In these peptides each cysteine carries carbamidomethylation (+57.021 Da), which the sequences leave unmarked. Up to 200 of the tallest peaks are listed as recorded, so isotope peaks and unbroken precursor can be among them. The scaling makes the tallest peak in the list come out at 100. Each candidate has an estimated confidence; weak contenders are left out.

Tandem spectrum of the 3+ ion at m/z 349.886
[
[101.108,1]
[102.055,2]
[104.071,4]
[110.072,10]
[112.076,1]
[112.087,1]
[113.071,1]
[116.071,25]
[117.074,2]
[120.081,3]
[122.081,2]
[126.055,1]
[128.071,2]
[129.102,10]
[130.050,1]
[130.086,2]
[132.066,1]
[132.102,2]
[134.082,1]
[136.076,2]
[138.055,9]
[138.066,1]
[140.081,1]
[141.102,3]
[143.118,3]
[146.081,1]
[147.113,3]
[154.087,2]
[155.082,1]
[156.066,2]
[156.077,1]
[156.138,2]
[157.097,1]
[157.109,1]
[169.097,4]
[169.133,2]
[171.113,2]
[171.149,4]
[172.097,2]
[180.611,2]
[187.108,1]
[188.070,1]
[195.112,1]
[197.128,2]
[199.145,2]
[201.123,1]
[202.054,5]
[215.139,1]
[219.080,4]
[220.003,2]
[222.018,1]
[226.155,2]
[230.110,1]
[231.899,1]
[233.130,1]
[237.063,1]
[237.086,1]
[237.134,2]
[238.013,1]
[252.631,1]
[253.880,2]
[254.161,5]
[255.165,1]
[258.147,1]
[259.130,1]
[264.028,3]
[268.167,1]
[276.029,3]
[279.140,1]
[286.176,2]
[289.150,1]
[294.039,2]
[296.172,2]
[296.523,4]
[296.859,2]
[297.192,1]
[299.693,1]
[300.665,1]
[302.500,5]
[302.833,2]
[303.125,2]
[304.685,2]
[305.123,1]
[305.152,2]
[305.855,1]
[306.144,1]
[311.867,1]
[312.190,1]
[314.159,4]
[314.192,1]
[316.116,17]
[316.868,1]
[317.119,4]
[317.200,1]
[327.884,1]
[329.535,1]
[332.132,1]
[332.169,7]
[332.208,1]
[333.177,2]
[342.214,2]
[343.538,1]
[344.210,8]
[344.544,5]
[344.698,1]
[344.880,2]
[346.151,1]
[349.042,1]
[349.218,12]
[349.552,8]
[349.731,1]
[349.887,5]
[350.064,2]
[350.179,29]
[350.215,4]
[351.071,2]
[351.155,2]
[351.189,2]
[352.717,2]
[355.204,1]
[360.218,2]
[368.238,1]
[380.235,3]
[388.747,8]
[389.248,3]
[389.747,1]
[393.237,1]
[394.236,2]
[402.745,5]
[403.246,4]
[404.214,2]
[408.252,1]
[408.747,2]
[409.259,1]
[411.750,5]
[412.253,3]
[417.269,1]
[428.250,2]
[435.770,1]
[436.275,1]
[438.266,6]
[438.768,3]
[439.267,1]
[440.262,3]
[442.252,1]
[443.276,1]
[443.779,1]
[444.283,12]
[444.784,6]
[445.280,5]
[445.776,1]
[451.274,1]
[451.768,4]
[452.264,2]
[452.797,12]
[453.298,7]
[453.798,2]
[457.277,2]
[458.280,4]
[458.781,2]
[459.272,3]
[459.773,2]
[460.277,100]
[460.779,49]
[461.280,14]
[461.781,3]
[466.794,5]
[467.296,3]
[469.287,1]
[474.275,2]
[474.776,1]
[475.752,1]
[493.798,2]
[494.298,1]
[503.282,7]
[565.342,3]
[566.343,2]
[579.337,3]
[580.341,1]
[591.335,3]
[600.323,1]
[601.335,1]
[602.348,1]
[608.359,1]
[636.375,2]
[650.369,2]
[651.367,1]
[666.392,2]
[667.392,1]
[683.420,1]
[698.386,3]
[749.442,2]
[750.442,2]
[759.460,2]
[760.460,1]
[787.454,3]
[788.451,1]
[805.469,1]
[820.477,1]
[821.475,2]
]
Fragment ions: y1 +P at 116.071; y2 +V at 215.139; y3 +P at 312.190; y5 +PR at 565.342; y6 +T at 666.392; y7^2 +R at 411.750; y8^2 +P at 460.277; b2 +KP at 226.155; b8^2 at 466.794; y2-H2O at 197.128; y7-NH3 at 805.469; y7-H2O^2 at 402.745; y8-NH3^2 at 451.768; b6-NH3^2 at 360.218; b7-H2O^2 at 408.252; b7-NH3^2 at 408.747; b8-NH3^2 at 458.280; a1 at 101.108; precursor-NH3^3 at 344.210; precursor^3 at 349.887; int. PRTP at 452.264; int. PRTPR at 608.359; imm(R-NH3) at 112.087; y1 isotope at 117.074; precursor-NH3^3 isotope at 344.544; precursor-NH3^3 2nd isotope at 344.880; y7-H2O^2 isotope at 403.246; y7^2 isotope at 412.253; b8-NH3^2 isotope at 458.781; y8^2 isotope at 460.779; y8^2 2nd isotope at 461.280; y8^2 3rd isotope at 461.781; b8^2 isotope at 467.296; y5 isotope at 566.343; y6 isotope at 667.392
Match: KPRTPRPVP (99%)
PTMs: none | Formula: C47H82N16O11 | Matched intensity: 40% | Cleavages seen: 7 of 8 | Protein match: Dystroglycan 1 (DAG1, Q14118) | Protein positions: 452-460 | Precursor neutral mass: 1046.636 Da | Stretches of unproven order: P5-R6

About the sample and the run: The sample is from Homo sapiens. The sample: strain: HCC1937; material: cells; extract: HLA class I bound peptides (immunoprecipitation); method: Q Exactive. The method of fragmentation was HCD.